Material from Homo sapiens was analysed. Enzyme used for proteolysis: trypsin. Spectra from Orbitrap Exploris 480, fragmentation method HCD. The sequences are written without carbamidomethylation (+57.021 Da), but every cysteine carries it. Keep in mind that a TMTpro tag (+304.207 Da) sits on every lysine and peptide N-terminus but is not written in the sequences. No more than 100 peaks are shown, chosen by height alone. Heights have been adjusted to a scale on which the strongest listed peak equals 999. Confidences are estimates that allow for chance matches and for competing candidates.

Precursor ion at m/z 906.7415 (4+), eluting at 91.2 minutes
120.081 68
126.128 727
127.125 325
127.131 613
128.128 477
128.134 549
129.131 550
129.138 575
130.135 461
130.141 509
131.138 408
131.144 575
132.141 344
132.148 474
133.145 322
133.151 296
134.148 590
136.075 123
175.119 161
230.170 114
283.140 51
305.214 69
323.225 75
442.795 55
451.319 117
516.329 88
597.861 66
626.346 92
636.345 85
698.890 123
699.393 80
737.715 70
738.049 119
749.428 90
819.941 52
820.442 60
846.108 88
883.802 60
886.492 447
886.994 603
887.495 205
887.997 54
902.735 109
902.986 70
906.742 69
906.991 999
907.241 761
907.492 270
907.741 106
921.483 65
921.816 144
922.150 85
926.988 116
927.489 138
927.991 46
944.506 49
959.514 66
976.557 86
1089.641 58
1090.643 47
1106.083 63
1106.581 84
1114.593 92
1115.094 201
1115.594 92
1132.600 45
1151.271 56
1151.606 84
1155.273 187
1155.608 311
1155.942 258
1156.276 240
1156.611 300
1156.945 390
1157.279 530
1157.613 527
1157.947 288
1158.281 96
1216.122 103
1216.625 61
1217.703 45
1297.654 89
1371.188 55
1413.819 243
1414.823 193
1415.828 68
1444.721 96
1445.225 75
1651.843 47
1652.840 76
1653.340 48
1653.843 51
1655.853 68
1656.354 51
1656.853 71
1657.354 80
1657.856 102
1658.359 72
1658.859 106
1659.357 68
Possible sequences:
- KFFYSDQNVDSRDPVQLNLLYVQAR, almost certain
PTMs: only the fixed ones
Elemental formula: C152[13C]14H257N39[15N]4O47
Bond coverage: 14 of 24
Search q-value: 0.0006
Measured neutral mass: 3622.937 Da
Fragment ions: 175.12 -> y1 | 636.35 -> y5 | 749.43 -> y6 | 976.56 -> y8 | 1089.64 -> y9 | 1217.70 -> y10 | 1413.82 -> y12 | 886.49 -> y15^2 | 1114.59 -> y19^2 | 442.80 -> b2^2 | 516.33 -> b3^2 | 597.86 -> b4^2 | 698.89 -> b6^2 | 819.94 -> b8^2 | 926.99 -> b10^2 | 737.72 -> b13^3 | 921.48 -> b18^3 | 906.74 -> parent^4 | 120.08 -> imm(F) | 136.08 -> imm(Y) | 305.21 -> cleaved tag | 126.13 -> tag reporter | 127.13 -> tag reporter | 127.13 -> tag reporter | 128.13 -> tag reporter | 128.13 -> tag reporter | 129.13 -> tag reporter | 129.14 -> tag reporter | 130.14 -> tag reporter | 130.14 -> tag reporter | 131.14 -> tag reporter | 131.14 -> tag reporter | 132.14 -> tag reporter | 132.15 -> tag reporter | 133.15 -> tag reporter | 133.15 -> tag reporter | 134.15 -> tag reporter | 699.39 -> b6^2 M+1 | 738.05 -> b13^3 M+1 | 820.44 -> b8^2 M+1 | 886.99 -> y15^2 M+1 | 887.50 -> y15^2 M+2 | 888.00 -> y15^2 M+3 | 921.82 -> b18^3 M+1 | 922.15 -> b18^3 M+2 | 927.49 -> b10^2 M+1 | 927.99 -> b10^2 M+2 | 1090.64 -> y9 M+1 | 1115.09 -> y19^2 M+1 | 1115.59 -> y19^2 M+2 | 1414.82 -> y12 M+1 | 1415.83 -> y12 M+2